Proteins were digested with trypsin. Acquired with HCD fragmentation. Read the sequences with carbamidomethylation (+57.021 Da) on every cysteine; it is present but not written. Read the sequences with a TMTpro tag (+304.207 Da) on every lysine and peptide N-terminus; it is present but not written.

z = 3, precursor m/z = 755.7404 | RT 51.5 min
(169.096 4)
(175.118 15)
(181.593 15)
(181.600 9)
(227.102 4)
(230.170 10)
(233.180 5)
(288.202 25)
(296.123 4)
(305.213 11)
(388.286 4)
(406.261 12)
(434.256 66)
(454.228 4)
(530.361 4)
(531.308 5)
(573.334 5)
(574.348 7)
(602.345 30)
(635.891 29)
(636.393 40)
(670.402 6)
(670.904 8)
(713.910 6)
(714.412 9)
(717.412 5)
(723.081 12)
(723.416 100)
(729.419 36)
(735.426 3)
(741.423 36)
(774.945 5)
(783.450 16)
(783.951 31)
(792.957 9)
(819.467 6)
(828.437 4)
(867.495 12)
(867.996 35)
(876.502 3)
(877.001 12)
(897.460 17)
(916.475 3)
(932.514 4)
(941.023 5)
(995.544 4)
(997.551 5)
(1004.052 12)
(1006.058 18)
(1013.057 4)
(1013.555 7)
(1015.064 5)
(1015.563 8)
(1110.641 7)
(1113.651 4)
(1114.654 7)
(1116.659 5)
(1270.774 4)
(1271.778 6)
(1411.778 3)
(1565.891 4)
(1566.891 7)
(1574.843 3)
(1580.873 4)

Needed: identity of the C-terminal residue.
Arginine (R)

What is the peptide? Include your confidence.
EPAPES(+79.97)PKPAGVEIR [99%]

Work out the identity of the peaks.
PA internal 169.096, y1 175.118, PE internal 227.102, y2 288.202, whole tag 305.213, a1 406.261, b1 434.256, PAGVE internal 454.228, PK internal 530.361, b2 531.308, y5 573.334, a3 574.348, b3 602.345, y9++ 635.891, y9++ M+1 636.393, y10-H3PO4++ 670.402, y10-H3PO4++ M+1 670.904, b8-H3PO4++ 713.910, b8-H3PO4++ M+1 714.412, precursor-H3PO4+++ 723.081, y7-H2O 723.416, y7 741.423, y12-H3PO4++ 783.450, b5 828.437, y14-H3PO4++ 867.495, b6-H3PO4 897.460, y14++ 916.475, y9 1270.774, y9 M+1 1271.778, y12-H3PO4 1565.891

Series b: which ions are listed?
b1, b2, b3 and b5.

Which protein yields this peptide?
Dihydropyrimidinase-like 3 (Dpysl3, E9PWE8), residues 96 to 110.